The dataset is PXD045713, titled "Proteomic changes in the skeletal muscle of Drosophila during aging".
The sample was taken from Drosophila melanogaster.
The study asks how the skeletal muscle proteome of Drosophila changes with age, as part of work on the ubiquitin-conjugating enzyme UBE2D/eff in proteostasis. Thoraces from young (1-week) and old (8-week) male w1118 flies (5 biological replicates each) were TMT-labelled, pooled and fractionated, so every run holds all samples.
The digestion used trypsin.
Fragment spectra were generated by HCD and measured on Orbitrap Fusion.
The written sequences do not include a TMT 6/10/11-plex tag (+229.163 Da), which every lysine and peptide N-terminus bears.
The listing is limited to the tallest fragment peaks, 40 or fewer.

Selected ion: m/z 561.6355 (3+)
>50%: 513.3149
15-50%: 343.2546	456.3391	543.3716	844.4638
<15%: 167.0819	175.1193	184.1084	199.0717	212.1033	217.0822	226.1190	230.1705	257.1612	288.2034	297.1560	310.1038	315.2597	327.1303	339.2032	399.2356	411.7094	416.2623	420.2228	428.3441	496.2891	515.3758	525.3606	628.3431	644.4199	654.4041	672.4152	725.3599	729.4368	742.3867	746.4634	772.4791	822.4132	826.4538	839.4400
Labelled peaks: 175.1193 y1, 288.2034 y2, 416.2623 y3, 513.3149 y4, 257.1612 y4++, 628.3431 y5, 742.3867 y6, 839.4400 y7, 420.2228 y7++, 343.2546 b1, 456.3391 b2, 543.3716 b3, 672.4152 b4, 729.4368 b5, 844.4638 b6, 399.2356 y3-NH3, 496.2891 y4-NH3, 725.3599 y6-NH3, 822.4132 y7-NH3, 411.7094 y7-NH3++, 525.3606 b3-H2O, 654.4041 b4-H2O, 826.4538 b6-H2O, 315.2597 a1, 428.3441 a2, 515.3758 a3, 644.4199 a4, 184.1084 int(PN-CO), 199.0717 int(SE-H2O), 212.1033 int(PN), 217.0822 int(SE), 226.1190 int(PQ), 327.1303 int(DPN), 339.2032 int(PQL), 230.1705 whole tag
Shortlist:
1. LLSEGDPNDPQLR (prob. 0.99)
Molecular formula: C69[13C]4H120N19[15N]O25
Monoisotopic mass: 1681.8838 Da
Error: +0.5 ppm
Protein match: Short stop, isoform H (shot, A1Z9J3)
Species: Drosophila melanogaster
Neutral mass: 1681.885 Da